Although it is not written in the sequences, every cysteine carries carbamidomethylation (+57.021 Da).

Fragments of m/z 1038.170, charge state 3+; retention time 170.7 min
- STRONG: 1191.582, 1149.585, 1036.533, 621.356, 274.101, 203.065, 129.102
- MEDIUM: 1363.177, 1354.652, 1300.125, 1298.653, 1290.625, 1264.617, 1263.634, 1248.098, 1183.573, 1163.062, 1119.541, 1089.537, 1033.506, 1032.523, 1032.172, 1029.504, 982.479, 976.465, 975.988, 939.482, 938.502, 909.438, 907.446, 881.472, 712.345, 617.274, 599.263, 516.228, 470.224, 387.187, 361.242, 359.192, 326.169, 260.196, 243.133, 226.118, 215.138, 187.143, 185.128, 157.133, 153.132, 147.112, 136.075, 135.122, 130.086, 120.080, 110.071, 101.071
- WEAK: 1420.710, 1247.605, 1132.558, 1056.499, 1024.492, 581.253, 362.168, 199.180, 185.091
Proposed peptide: SDALETLGFLNHYQMKNPNGPYPYTLK at M+1 (probable, 90%)
Calculated monoisotopic mass: 3110.5172 Da
Intensity explained: 67%
Bond coverage: 17 of 26
Protein match: Heterogeneous nuclear ribonucleoprotein L (HNRNPL, P14866)
Order taken from the database: S1-D2, L10-H12, Y13-K16, P18-N19, P21-Y22, P23-Y24
Peak annotations:
y1	147.11
y2	260.20
y3	361.24
y5	621.36
y7	881.47
y8	938.50
y10	1149.59
y11	1263.63
y15 2+	907.45
y18 2+	1089.54
y19 2+	1163.06
y20 2+	1191.58
y23 2+	1363.18
b2	203.07
b3	274.10
b4	387.19
b5	516.23
b6	617.27
y1-H2O	129.10
y1-NH3	130.09
y10-NH3	1132.56
y17-NH3 2+	1024.49
y23-NH3 2+	1354.65
b6-H2O	599.26
b7-H2O	712.35
a4	359.19
precursor-NH3 3+	1032.17
internal AL-CO	157.13
internal AL	185.13
internal TL-CO	187.14
internal TL	215.14
internal LE	243.13
internal PYT	362.17
Q immonium	101.07
H immonium	110.07
F immonium	120.08
Y immonium	136.08

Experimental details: The sample derives from Homo sapiens. Enzyme: trypsin. Ion dissociation was performed by HCD.